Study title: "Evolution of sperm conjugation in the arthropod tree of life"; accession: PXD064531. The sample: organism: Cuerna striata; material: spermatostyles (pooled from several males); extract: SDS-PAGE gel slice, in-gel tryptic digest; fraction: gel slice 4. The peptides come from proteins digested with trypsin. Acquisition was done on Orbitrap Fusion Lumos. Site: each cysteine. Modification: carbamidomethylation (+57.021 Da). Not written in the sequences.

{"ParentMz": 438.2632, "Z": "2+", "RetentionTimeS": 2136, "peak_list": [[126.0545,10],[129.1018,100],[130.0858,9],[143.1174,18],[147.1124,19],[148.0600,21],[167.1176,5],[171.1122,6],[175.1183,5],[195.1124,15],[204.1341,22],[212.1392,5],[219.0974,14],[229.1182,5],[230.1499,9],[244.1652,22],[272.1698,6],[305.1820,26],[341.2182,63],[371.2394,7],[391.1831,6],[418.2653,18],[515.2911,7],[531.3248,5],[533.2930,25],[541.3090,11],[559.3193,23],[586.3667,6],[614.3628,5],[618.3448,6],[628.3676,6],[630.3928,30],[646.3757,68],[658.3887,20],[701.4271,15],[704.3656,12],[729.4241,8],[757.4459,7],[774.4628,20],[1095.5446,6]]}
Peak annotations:
ion	m/z
y1+ +K	147.11
y2+ +G	204.13
y3+ +T	305.18
y4+ +L	418.27
y5+ +D	533.29
y6+ +L	646.38
b2+ +TK	230.15
y1-H2O+	129.10
y1-NH3+	130.09
y6-H2O+	628.37
y7-NH3+	757.45
b2-H2O+	212.14
Matches:
- TKLDLTGK	0.99
Formula: C38H70N10O13; Mass error: -0.6 ppm; Source protein: Malate dehydrogenase (g.25385, A0A1B6GDQ8); Location: 310-317; Neutral mass: 874.512 Da